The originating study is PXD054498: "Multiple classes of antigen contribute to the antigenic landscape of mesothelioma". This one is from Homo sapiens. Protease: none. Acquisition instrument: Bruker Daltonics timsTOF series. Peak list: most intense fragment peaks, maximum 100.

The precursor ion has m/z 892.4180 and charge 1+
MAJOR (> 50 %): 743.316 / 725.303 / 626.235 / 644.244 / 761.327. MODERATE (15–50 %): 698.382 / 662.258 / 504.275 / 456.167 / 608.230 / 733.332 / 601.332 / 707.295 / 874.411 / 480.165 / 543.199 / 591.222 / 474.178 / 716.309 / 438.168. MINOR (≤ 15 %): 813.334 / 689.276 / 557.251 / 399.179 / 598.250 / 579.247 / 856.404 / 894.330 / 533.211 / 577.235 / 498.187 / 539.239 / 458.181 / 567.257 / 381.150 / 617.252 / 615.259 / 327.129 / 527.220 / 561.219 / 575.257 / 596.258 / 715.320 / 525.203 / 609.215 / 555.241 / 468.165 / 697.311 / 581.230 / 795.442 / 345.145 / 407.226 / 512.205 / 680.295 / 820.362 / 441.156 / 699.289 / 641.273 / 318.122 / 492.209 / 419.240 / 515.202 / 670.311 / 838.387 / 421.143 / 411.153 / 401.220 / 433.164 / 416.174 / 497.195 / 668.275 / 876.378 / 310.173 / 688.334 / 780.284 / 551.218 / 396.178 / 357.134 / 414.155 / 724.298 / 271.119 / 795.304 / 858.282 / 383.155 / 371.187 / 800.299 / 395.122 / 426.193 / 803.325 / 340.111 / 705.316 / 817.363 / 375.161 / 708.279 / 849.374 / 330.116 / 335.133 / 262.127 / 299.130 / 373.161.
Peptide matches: {"GEGTESTVI": "almost certain, 98%"}
Monoisotopic mass: 891.4185 Da; Mass error: -8.8 ppm; Intensity explained: 33%; Species: Homo sapiens; Order not shown by the fragments: G1-T4
Assigned peaks: {"743.32": "b8-H2O", "644.24": "b7-H2O", "761.33": "b8", "662.26": "b7", "456.17": "b5-H2O", "733.33": "a8", "874.41": "parent-H2O", "543.20": "b6-H2O", "474.18": "b5", "533.21": "a6", "327.13": "b4-H2O", "561.22": "b6", "345.15": "b4", "318.12": "TES internal", "419.24": "y4", "688.33": "y7-H2O", "817.36": "y8-H2O"}